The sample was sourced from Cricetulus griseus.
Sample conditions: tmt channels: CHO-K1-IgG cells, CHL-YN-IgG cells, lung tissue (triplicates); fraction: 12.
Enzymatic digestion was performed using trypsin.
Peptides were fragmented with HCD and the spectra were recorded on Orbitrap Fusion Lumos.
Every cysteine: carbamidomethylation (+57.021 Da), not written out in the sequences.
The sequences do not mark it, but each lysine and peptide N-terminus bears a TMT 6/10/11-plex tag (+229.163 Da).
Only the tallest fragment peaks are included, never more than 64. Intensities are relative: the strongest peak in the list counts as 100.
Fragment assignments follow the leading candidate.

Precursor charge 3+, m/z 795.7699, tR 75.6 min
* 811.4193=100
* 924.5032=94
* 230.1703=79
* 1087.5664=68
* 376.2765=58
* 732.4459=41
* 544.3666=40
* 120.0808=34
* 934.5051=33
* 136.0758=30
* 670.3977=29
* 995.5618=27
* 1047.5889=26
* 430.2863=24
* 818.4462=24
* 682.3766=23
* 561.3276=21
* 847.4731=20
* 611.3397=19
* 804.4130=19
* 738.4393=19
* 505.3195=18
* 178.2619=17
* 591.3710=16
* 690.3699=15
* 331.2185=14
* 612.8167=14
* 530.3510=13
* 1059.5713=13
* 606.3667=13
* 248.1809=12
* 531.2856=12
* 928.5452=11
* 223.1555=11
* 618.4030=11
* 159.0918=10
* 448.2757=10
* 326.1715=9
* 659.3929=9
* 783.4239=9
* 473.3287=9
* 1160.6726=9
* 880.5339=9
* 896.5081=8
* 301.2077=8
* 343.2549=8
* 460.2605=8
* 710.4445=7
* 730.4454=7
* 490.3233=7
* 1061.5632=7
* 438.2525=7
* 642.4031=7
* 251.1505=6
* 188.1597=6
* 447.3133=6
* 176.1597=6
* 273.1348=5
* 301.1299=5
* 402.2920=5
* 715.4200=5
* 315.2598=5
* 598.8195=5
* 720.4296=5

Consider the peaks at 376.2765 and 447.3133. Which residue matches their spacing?
Between the peaks lies a gap of 71.0368, matching alanine (A), for which the residue mass is 71.0371.

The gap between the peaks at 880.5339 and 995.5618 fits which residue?
That is a gap of 115.0279, so it matches aspartate (D) (residue mass 115.0269).

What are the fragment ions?
  120.0808 immonium F
  159.0918 immonium W
  230.1703 tag ion
  326.1715 int(PID)
  331.2185 a1
  376.2765 y1
  430.2863 y2-NH3
  447.3133 y2
  460.2605 b2
  544.3666 y3
  642.4031 a4
  670.3977 b4
  730.4454 y4
  880.5339 b6
  928.5452 y6
  995.5618 b7

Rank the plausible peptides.
  ETPLPIDPSMFPTWPAK - 98%

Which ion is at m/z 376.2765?
The peak at m/z 376.2765 is y1: the last residue (K), charge 1+.

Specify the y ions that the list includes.
y1, y2, y3, y4 and y6.